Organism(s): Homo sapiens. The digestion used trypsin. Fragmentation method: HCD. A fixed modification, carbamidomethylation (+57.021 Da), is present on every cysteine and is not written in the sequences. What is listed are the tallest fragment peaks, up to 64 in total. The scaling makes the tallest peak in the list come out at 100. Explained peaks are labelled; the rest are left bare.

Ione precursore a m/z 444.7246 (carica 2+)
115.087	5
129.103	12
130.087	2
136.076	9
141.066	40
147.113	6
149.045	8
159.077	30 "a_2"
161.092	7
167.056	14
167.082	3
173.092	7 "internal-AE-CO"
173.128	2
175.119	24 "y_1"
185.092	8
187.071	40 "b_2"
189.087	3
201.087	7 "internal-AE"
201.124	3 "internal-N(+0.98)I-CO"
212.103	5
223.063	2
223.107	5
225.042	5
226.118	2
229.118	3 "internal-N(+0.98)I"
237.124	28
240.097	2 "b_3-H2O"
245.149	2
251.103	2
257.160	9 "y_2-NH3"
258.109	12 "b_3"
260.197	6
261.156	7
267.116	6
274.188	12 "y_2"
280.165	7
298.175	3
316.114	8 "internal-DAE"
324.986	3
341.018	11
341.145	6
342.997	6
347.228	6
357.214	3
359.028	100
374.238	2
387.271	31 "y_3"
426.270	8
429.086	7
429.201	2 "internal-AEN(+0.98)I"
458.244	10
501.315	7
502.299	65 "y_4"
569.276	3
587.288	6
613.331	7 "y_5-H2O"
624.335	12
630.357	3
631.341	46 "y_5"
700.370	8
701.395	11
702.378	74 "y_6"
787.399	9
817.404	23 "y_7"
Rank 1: ADAEN(+0.98)IVR
Chance of being right: 99%
Elemental formula: C36H61N11O15
Monoisotopic mass: 887.4349 Da
Error: -0.2 ppm
Bonds covered: 7 of 7
Source protein: Glucokinase regulatory protein (GCKR, Q14397)
Organism: Homo sapiens